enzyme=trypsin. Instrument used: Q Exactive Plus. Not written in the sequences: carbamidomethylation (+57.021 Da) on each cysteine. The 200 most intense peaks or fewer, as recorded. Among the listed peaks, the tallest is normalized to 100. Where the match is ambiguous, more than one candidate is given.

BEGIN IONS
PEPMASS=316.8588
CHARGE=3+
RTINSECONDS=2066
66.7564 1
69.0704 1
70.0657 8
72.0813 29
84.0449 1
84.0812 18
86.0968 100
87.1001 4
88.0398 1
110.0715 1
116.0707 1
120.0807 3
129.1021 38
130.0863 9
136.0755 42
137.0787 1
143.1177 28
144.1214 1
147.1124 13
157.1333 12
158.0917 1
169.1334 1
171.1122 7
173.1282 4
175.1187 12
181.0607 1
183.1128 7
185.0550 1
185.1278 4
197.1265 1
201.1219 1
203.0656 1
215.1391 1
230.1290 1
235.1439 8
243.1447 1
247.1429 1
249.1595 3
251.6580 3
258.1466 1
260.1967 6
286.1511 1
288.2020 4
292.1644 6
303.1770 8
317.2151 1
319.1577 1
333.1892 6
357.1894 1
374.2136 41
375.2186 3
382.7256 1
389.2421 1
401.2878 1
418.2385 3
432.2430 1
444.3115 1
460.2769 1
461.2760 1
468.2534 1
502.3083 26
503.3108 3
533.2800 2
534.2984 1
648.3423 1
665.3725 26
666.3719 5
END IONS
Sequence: LAVYKAGAR
Confidence: confident, 99%
Formula: C43H73N13O11
Calculated monoisotopic mass: 947.5553 Da
Cleavages seen: 7 of 8
Neutral mass: 947.555 Da
Stretches of unproven order: G7-A8
Fragment assignments:
72.0813: imm. V
84.0812: imm. K-NH3
86.0968: imm. L/I
87.1001: imm. L/I isotope
136.0755: imm. Y
137.0787: imm. Y isotope
143.1177: internal AV-CO
144.1214: internal AV-CO isotope
157.1333: a2+
158.0917: y1-NH3+
171.1122: internal AV
175.1187: y1+
185.1278: b2+
243.1447: y5-NH3++
251.6580: y5++
286.1511: y3-NH3+
292.1644: internal YK
303.1770: y3+
333.1892: y6++
357.1894: y4-NH3+
374.2136: y4+
375.2186: y4+ isotope
382.7256: y7++
418.2385: y8++
502.3083: y5+
503.3108: y5+ isotope
648.3423: y6-NH3+
665.3725: y6+
666.3719: y6+ isotope